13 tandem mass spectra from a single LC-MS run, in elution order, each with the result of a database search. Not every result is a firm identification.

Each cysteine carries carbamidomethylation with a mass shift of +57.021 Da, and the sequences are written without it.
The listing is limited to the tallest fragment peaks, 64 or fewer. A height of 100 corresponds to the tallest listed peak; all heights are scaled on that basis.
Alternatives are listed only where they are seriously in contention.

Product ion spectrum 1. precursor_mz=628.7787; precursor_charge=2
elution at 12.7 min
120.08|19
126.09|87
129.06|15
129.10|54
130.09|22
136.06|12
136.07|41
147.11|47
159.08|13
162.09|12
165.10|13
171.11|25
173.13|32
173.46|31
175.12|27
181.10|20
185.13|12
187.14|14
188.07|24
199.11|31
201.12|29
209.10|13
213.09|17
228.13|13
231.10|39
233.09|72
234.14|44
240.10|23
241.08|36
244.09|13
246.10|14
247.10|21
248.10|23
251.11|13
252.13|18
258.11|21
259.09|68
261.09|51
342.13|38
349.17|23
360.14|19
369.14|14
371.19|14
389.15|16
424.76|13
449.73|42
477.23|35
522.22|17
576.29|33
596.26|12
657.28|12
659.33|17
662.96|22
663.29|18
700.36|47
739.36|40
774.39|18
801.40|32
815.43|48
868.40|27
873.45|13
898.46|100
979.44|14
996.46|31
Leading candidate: MEQEYVQDSK (confidence 99%)
Fragment ions:
- a2, 233.09
- y1-H2O, 129.10
- b2, 261.09
- y1, 147.11
- y2, 234.14
- imm. Y, 136.07
- y6, 739.36
- y4, 477.23
- y5, 576.29
- y8, 996.46
- y7, 868.40
- y3, 349.17
- y1-NH3, 130.09
- b3, 389.15
- y8-NH3, 979.44

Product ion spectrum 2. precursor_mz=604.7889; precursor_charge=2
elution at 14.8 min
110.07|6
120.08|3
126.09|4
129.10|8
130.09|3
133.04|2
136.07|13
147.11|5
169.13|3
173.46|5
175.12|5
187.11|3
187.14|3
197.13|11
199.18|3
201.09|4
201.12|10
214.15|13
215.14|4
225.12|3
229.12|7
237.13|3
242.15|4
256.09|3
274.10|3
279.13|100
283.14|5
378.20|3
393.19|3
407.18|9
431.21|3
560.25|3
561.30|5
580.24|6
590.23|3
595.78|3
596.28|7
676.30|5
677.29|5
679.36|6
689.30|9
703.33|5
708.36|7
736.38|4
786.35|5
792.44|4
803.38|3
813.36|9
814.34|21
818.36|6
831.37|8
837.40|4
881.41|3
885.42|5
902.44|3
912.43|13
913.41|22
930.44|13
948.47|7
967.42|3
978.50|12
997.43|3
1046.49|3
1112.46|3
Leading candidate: QLEEGHHVPY (confidence 45%); alternatively something unlisted (confidence 55%)
Fragment ions:
- y2, 279.13
- b8-NH3, 913.41
- b7-NH3, 814.34
- imm. Y, 136.07
- b8-H2O, 912.43
- b8, 930.44
- a2, 214.15
- internal VP, 197.13
- b7-H2O(2+), 407.18
- b7-H2O, 813.36
- b7, 831.37
- p-NH3(2+), 596.28
- imm. H, 110.07
- b6-NH3, 677.29
- b6-H2O, 676.30
- b2, 242.15
- a8, 902.44
- y3, 378.20
- p-H2O(2+), 595.78
- internal GHHV, 431.21
- a7, 803.38
- y8, 967.42
- internal HV, 237.13
- internal VP-CO, 169.13
- b2-NH3, 225.12

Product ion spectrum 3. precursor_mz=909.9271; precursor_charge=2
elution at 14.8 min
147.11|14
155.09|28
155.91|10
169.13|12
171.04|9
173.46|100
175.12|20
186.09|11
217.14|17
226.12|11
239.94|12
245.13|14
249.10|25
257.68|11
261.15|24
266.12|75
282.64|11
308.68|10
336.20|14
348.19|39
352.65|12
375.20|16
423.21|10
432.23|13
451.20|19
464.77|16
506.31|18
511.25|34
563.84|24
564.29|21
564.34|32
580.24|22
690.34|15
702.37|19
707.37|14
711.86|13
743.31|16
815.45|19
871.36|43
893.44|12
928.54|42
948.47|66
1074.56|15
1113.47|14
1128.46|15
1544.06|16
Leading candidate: HQNAEYQPGSPVYSNK (confidence 99%)
Fragment ions:
- b2, 266.12
- y9, 948.47
- b7, 871.36
- y3, 348.19
- y4, 511.25
- b2-NH3, 249.10
- y2, 261.15
- b5, 580.24
- b4, 451.20
- b6, 743.31
- y6-NH3, 690.34
- y6, 707.37
- y1, 147.11
- a4, 423.21

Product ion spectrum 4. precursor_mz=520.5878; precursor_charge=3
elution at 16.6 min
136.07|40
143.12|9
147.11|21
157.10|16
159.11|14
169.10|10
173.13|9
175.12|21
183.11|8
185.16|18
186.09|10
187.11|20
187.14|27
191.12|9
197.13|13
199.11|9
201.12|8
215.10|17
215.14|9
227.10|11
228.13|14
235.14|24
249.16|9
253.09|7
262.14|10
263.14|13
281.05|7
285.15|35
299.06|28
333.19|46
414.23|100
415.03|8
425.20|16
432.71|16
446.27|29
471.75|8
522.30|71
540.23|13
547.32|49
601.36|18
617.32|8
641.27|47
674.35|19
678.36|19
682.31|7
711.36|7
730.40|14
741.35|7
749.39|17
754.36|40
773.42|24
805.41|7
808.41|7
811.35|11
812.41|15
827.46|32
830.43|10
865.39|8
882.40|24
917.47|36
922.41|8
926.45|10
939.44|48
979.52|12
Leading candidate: VTHDQTEAMTLGTR (confidence 99%)
Fragment ions:
- y5, 547.32
- y3, 333.19
- y4, 446.27
- b8, 882.40
- y1, 175.12
- y6, 678.36
- y7, 749.39
- b7, 811.35
- a2, 173.13
- b2, 201.12
- b2-H2O, 183.11
- b6, 682.31

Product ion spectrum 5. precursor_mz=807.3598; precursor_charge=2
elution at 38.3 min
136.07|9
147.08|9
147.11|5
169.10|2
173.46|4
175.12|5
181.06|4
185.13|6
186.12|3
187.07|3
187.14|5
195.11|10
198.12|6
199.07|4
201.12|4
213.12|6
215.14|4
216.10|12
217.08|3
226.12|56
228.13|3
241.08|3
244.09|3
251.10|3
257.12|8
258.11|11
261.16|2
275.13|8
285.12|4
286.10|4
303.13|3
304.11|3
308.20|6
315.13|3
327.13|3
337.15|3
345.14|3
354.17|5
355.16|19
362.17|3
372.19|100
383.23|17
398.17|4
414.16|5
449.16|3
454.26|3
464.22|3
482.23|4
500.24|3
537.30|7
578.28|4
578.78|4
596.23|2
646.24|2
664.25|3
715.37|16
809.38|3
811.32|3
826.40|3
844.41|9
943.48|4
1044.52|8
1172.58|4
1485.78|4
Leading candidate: SQSESYFVDAQPQQ (confidence 90%)
Fragment ions:
- y3, 372.19
- internal QP, 226.12
- y3-NH3, 355.16
- b2, 216.10
- y2-NH3, 258.11
- imm. Y, 136.07
- y1, 147.08
- y2-H2O, 257.12
- y2, 275.13
- internal QP-CO, 198.12
- b4-H2O, 414.16
- y3-H2O, 354.17
- b3-NH3, 286.10
- b2-NH3, 199.07
- internal SYF, 398.17
- y4-H2O, 482.23
- b3-H2O, 285.12
- internal QSE-H2O, 327.13
- internal SE, 217.08
- internal SES, 304.11
- internal DAQ, 315.13
- internal FVD, 362.17
- internal SY, 251.10
- b3, 303.13
- internal DA, 187.07
- b7-H2O, 811.32
- y4, 500.24
- internal QSE, 345.14
- b6-H2O, 664.25

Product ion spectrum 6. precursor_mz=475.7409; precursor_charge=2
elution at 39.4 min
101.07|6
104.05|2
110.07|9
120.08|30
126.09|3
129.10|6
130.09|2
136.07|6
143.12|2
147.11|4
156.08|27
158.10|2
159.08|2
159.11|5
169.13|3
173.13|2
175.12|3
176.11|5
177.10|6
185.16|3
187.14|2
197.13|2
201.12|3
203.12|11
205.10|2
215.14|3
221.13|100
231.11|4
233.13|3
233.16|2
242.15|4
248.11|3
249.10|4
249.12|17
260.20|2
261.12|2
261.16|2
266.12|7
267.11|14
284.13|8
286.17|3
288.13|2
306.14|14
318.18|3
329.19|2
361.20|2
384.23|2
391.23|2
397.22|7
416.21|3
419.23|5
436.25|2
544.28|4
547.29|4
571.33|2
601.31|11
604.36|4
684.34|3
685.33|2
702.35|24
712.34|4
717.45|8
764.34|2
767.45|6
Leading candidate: TFTGFLQH (confidence 99%)
Fragment ions:
- a2, 221.13
- imm. F, 120.08
- y1, 156.08
- y6, 702.35
- b2, 249.12
- internal FTG, 306.14
- y2-NH3, 267.11
- y5, 601.31
- imm. H, 110.07
- y2, 284.13
- y2-H2O, 266.12
- y3, 397.22
- imm. Q, 101.07
- internal GF-CO, 177.10
- internal TGFL, 419.23
- y4, 544.28
- internal LQ, 242.15
- b2-H2O, 231.11
- y7-H2O(2+), 416.21
- y6-H2O, 684.34
- internal GFL, 318.18
- internal GF, 205.10
- y6-NH3, 685.33
- internal TG, 159.08
- internal FL, 261.16
- internal FL-CO, 233.16
- internal FTG-H2O, 288.13

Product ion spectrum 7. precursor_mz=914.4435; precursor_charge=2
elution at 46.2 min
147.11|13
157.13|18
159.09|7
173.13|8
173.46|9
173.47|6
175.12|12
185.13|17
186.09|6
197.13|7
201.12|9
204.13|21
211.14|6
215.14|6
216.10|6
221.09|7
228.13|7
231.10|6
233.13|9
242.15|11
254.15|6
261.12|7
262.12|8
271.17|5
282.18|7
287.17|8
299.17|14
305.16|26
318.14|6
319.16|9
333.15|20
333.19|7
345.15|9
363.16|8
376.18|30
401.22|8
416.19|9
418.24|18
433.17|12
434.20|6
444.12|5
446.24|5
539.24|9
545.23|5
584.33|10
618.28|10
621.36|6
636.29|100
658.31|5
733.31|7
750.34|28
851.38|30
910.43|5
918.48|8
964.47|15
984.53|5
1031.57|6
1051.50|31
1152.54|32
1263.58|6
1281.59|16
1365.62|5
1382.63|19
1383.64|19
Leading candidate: unassigned

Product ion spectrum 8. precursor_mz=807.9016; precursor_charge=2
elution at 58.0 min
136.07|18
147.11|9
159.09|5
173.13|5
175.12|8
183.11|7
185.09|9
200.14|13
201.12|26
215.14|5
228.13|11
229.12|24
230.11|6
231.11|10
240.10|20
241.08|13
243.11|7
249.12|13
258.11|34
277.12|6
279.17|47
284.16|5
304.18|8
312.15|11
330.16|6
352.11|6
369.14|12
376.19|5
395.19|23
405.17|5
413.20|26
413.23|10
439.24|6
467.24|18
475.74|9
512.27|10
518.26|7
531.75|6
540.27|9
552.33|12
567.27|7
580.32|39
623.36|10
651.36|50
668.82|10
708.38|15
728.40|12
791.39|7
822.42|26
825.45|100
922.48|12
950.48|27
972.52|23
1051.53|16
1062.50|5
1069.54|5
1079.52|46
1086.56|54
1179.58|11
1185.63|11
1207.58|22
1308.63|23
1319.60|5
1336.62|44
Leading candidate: RFYLAGNQEQEFL (confidence 99%)
Fragment ions:
- b5, 651.36
- y2, 279.17
- b9, 1079.52
- b11, 1336.62
- b4, 580.32
- b8, 950.48
- b7, 822.42
- a11, 1308.63
- b10, 1207.58
- imm. Y, 136.07
- b3, 467.24
- a9, 1051.53
- b6, 708.38
- a8, 922.48
- a4, 552.33
- a10, 1179.58
- b11(2+), 668.82
- a5, 623.36
- b8(2+), 475.74
- b9(2+), 540.27
- b2, 304.18
- internal AGN, 243.11
- y4-H2O, 518.26
- b9-NH3(2+), 531.75
- a3, 439.24
- b11-NH3, 1319.60
- internal QEF, 405.17
- b9-NH3, 1062.50

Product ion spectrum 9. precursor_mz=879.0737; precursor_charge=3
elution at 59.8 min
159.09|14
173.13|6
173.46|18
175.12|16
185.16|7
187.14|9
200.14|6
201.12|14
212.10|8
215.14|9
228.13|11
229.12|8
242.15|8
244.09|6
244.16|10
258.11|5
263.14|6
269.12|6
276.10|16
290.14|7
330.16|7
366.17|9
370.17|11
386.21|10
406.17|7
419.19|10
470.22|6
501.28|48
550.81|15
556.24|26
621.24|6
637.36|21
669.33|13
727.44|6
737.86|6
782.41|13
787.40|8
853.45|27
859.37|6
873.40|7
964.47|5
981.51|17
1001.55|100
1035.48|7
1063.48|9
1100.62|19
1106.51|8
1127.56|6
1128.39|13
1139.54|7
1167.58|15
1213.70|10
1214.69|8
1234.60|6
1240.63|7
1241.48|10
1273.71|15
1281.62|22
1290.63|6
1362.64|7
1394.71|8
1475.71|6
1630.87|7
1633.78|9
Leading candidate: EVHDSCNN[+0.9840]GNIINWQALIHEDR (confidence 65%); alternatively EVHDSCNNGN[+0.9840]IINWQALIHEDR (confidence 15%); alternatively EVHDSCN[+0.9840]NGNIINWQALIHEDR (confidence 15%)
Same sequence; the site is what is uncertain.
Fragment ions under the best match:
- y7, 853.45
- y4, 556.24
- y10, 1281.62
- y8, 981.51
- y1, 175.12
- y9, 1167.58
- imm. W, 159.09
- a2, 201.12
- y6, 782.41
- y5, 669.33
- b10, 1128.39
- y3, 419.19
- b11, 1241.48
- b3, 366.17
- b2, 229.12
- y11, 1394.71
- y2, 290.14
- b11(2+), 621.24

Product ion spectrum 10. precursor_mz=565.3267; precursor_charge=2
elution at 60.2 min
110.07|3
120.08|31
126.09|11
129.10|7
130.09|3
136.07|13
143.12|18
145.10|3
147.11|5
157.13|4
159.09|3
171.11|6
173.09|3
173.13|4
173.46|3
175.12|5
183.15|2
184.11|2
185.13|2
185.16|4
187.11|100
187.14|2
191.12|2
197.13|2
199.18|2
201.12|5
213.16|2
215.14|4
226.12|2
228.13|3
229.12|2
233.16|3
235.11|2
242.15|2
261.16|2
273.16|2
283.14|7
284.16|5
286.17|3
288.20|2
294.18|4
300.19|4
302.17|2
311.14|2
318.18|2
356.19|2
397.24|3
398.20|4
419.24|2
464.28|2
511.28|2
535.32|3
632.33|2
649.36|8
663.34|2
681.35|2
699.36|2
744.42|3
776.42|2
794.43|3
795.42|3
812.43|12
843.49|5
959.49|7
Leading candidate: ISTLNSLTLPA (confidence 30%); alternatively something unlisted (confidence 70%)
Fragment ions:
- y2, 187.11
- b2, 201.12
- b3-H2O, 284.16
- a2, 173.13
- y3, 300.19
- b4-H2O, 397.24
- b5-H2O, 511.28
- b3, 302.17

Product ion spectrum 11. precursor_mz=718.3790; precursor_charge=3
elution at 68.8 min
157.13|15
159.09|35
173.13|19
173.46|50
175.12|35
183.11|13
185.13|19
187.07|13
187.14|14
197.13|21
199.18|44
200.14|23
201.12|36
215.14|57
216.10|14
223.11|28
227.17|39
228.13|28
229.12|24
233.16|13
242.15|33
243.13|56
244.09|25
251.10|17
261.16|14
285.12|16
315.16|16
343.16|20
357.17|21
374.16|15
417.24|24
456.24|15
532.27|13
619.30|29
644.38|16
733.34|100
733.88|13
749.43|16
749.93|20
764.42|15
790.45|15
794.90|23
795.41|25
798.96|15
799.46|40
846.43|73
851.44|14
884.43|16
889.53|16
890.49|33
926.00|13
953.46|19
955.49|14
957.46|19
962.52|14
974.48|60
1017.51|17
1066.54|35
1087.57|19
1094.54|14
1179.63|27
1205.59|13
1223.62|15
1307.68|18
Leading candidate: SSQATIVHELIQINSDIER (confidence 99%)
Fragment ions:
- y6, 733.34
- y7, 846.43
- y8, 974.48
- b10, 1066.54
- y1, 175.12
- y15(2+), 890.49
- y5, 619.30
- b11, 1179.63
- y3, 417.24
- b9, 953.46
- y9, 1087.57
- y8-NH3, 957.46
- b12, 1307.68
- internal INS, 315.16
- b3-H2O, 285.12
- b4, 374.16
- y16(2+), 926.00
- y4, 532.27
- y12(2+), 733.88

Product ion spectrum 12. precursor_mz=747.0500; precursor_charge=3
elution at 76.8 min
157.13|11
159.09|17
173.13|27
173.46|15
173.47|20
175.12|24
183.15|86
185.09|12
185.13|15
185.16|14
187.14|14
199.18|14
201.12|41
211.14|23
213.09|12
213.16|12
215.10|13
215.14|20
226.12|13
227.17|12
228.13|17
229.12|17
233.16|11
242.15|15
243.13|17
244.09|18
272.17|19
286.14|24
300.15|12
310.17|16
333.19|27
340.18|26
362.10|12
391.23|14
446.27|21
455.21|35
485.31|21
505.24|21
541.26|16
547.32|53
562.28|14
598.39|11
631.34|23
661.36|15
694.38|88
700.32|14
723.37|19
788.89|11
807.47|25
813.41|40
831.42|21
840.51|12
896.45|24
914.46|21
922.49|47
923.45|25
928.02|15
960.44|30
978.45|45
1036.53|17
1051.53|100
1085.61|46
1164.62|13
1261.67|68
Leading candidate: VDAIYVPTDNLLAEGMSTLSK isolated at M+2 (confidence 65%); alternatively VDAIYVPTDN[+0.9840]LLAEGMSTLSK isolated at M+1 (confidence 10%); alternatively something unlisted (confidence 25%)
A deamidated peptide is hard to tell from a heavier isotope of the unmodified one.
Fragment ions under the best match:
- y9, 923.45
- b3, 286.14
- y7, 723.37
- y10, 1036.53
- b6, 661.36
- b5, 562.28
- b2, 215.10
- y15(2+), 788.89

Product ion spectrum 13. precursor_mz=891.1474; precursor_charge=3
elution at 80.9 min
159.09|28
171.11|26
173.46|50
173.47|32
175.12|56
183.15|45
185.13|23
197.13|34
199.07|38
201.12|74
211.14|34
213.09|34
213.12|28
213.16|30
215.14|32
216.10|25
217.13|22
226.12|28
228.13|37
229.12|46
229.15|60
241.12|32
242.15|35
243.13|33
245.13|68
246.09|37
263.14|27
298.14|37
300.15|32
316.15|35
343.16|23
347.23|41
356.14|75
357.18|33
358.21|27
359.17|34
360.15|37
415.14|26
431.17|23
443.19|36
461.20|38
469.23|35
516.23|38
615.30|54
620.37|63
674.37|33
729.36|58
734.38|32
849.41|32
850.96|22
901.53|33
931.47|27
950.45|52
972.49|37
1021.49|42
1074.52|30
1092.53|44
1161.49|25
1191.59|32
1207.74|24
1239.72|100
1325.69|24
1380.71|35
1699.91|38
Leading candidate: VDTDIAPFIPDFTPLQNEVLVSLK (confidence 90%)
Fragment ions:
- y11, 1239.72
- y11(2+), 620.37
- b6, 615.30
- y3, 347.23
- internal PDFT, 461.20
- y15, 1699.91
- b9, 972.49
- b3-H2O, 298.14
- internal PDF, 360.15
- b3, 316.15
- y8, 901.53
- y4-NH3(2+), 215.14
- internal DIA, 300.15
- internal PFI, 358.21
- b4, 431.17
- internal NEV, 343.16

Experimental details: The digesting enzyme was trypsin. Recorded with HCD fragmentation (instrument: Orbitrap Fusion).